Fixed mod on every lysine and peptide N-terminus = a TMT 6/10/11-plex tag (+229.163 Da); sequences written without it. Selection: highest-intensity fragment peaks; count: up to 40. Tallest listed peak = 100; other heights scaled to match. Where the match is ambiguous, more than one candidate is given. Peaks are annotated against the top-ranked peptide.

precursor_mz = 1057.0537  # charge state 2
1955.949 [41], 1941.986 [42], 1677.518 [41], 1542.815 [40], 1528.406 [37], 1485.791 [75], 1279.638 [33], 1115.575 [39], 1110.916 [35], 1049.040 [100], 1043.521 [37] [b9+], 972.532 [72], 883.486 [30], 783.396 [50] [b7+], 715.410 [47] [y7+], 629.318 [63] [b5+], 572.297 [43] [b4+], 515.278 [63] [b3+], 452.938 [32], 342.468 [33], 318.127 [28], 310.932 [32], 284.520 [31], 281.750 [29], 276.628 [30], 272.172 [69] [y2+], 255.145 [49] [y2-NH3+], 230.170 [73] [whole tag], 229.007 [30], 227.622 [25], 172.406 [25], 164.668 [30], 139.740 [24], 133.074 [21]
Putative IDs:
1. NGNGGPGPYVGQAGTATLPR: 0.90
PTMs: only the fixed ones | Elemental formula: C88[13C]4H146N27[15N]O29 | Calculated mass: 2112.0915 Da | Mass error: +0.6 ppm | Bond coverage: 7 of 19 | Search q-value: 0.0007 | Protein match: Catenin delta 1 (CTNND1, A0A8C0MG83) | Taxon: Canis lupus | Observed mass: 2112.093 Da

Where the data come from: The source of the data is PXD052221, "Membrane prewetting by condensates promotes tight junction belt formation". The sample analysed here came from Canis lupus familiaris. Recorded for this sample: strain: MDCK-II. Enzyme: trypsin. The instrument in this experiment was Orbitrap Fusion Lumos.